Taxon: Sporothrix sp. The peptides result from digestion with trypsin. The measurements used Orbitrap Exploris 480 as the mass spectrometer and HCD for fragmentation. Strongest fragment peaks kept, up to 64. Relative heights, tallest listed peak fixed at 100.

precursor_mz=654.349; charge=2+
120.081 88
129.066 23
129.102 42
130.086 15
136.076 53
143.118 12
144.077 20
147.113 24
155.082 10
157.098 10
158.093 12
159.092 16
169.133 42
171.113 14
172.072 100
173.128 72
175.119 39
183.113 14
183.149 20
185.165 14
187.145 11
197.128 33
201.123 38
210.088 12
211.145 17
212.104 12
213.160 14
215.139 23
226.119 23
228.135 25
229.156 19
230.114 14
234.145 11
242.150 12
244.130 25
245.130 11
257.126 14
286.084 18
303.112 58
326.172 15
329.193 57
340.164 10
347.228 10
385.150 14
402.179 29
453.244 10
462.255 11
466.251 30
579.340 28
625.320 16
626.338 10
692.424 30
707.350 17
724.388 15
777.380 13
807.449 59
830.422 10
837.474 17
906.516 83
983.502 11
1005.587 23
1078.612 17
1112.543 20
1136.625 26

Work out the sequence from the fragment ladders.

With a charge of 2+, the precursor at m/z 654.349 amounts to 1306.683 Da as a neutral molecule.

Starting from water plus a proton (19.018), the y series reads from the C-terminus:
y1 175.119: +156.101 = R
y3 329.193: +154.074 = a gap, perhaps G + P
y4 466.251: +137.058 = H
y5 579.340: +113.089 = L/I
y6 692.424: +113.084 = L/I
y7 807.449: +115.025 = D
y8 906.516: +99.067 = V
y9 1005.587: +99.071 = V
y10 1136.625: +131.038 = M
The gap from the last y ion to the whole peptide (MH+) is 171.07, which corresponds to a gap, perhaps G + N

Reading from the N-terminal end, the b series starts at a proton (1.007):
b(n) 172.072: +171.065 = a gap, perhaps G + N
b(n) 303.112: +131.040 = M
b(n) 402.179: +99.067 = V

Reading, N- to C-terminus: [gap 171.065]MVVDLLH[gap 154.074]R (unresolved stretches are given as masses). Read L as L or I.

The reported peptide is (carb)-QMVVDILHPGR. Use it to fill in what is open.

Gap 171.065 -> (carb)-Q (171.064)
Gap 154.074 -> PG (154.074)
Whole peptide: calculated 1306.682 Da, measured 1306.683.

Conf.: 90%
Ions assigned: 172.072 = b1 | 906.516 = y8 | 807.449 = y7 | 303.112 = b2 | 329.193 = y3 | 175.119 = y1 | 692.424 = y6 | 466.251 = y4 | 402.179 = b3 | 579.340 = y5 | 1136.625 = y10 | 1005.587 = y9 | 144.077 = a1 | 286.084 = b2-NH3 | 385.150 = b3-NH3 | 158.093 = y1-NH3